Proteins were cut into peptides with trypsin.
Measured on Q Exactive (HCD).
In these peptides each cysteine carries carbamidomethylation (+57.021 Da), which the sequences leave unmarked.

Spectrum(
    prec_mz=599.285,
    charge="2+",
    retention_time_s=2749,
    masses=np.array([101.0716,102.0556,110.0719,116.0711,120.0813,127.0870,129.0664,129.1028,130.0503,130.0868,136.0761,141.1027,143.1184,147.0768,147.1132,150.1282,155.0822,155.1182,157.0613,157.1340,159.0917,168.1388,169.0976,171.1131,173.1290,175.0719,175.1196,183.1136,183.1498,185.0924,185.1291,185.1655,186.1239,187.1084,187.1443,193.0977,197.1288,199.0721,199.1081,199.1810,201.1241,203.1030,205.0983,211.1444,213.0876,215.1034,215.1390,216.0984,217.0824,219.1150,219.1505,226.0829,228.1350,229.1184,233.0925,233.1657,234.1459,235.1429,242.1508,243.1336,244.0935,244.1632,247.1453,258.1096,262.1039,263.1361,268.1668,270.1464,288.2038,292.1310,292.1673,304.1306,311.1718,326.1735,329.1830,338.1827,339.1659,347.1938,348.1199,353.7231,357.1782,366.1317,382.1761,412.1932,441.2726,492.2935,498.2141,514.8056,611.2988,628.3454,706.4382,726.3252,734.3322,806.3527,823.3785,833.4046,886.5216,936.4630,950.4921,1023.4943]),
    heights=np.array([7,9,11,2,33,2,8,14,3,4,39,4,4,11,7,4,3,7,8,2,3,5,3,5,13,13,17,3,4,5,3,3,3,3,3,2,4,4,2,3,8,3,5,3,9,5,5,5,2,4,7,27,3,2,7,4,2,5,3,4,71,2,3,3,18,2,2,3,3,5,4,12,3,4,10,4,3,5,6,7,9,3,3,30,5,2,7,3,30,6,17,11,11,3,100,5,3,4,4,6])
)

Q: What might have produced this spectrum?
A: {"SSSLPDICYR": "99%"}

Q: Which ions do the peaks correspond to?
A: 175.12 = y(1), 338.18 = y(2), 498.21 = y(3), 611.30 = y(4), 726.33 = y(5), 823.38 = y(6), 412.19 = y(6)^2, 936.46 = y(7), 1023.49 = y(8), 175.07 = b(2), 262.10 = b(3), 806.35 = y(6)-NH3, 157.06 = b(2)-H2O, 244.09 = b(3)-H2O, 357.18 = b(4)-H2O, 147.08 = a(2), 173.13 = SL-CO internal, 183.11 = SL-H2O internal, 183.15 = LP-CO internal, 185.09 = PD-CO internal, 201.12 = SL internal, 211.14 = LP internal, 213.09 = PD internal, 229.12 = DI internal, 326.17 = LPD internal, 136.08 = Y immonium

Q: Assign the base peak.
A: The ion y(6) accounts for m/z 823.3785: the last 6 residues (PDICYR), charge 1+.

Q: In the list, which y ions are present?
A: y1, y2, y3, y4, y5, y6, y7 and y8.